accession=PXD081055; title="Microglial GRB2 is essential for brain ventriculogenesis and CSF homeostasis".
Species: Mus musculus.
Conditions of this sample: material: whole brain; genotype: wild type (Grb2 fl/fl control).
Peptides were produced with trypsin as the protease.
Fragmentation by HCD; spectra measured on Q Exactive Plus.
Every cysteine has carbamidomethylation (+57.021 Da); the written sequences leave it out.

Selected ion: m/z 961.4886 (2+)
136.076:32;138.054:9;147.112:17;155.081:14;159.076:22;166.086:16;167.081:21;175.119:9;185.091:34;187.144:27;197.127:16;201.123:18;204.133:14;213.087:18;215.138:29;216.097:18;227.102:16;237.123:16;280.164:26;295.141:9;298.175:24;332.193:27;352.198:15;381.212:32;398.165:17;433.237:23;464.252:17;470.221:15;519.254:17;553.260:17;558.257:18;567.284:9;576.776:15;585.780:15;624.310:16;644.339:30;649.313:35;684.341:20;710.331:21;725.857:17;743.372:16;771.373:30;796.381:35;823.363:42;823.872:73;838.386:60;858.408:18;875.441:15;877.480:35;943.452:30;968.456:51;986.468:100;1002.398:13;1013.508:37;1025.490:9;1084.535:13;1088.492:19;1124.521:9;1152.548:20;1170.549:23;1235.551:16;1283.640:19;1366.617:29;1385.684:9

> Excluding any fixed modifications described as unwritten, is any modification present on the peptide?
No.

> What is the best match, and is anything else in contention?
1. TLHSQGFSQPSLTTLSAF, probability 99%

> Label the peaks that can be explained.
986.468,b9
968.456,b9-H2O
771.373,b7
215.138,b2
187.144,a2
280.164,internal-PSL-H2O
298.175,internal-PSL
1170.549,b11
1152.548,b11-H2O
684.341,b13-NH3^2
1283.640,b12
858.408,b8
197.127,b2-H2O
743.372,b14^2
166.086,y1
237.123,y2
624.310,b6
585.780,b11^2
352.198,b3
576.776,b11-H2O^2
567.284,b5

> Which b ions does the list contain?
b2, b3, b5, b6, b7, b8, b9, b11, b12 and b14.

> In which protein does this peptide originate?
Prolyl endopeptidase-like (Prepl, Q8C167), residues 539 to 556.

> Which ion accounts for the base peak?
The signal at m/z 986.468 is annotated b9: the first 9 residues (TLHSQGFSQ), charge 1+.